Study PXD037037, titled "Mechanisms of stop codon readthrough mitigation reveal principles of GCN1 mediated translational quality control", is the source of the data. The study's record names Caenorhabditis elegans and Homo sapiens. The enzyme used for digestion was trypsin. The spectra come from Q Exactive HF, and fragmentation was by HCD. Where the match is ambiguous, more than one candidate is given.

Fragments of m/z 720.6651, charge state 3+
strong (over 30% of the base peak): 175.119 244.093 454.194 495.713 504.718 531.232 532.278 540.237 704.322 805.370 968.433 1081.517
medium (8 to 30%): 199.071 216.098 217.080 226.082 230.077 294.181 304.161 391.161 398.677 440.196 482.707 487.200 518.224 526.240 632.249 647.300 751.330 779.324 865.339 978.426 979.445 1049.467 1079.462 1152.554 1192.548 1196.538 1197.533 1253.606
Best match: NDAHGHFQTALYTGDVEER
Match confidence: 99%
Mods: none
Chemical formula: C92H134N28O33
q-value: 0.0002
Source protein: Coatomer subunit alpha (copa-1, Q9N4H7)
Position in protein: 731-749
Protein's organism: Caenorhabditis elegans
Neutral mass: 2158.973 Da
Peak assignments:
| m/z | ion |
|---|---|
| 175.119 | y1 |
| 230.077 | b2 |
| 304.161 | y2 |
| 454.194 | b8²⁺ |
| 495.713 | b9-H2O²⁺ |
| 504.718 | b9²⁺ |
| 531.232 | b10-H2O²⁺ |
| 532.278 | y4 |
| 540.237 | b10²⁺ |
| 632.249 | b6 |
| 647.300 | y5 |
| 704.322 | y6 |
| 751.330 | a7 |
| 779.324 | b7 |
| 805.370 | y7 |
| 968.433 | y8 |
| 1079.462 | b10 |
| 1081.517 | y9 |
| 1152.554 | y10 |
| 1192.548 | b11 |
| 1253.606 | y11 |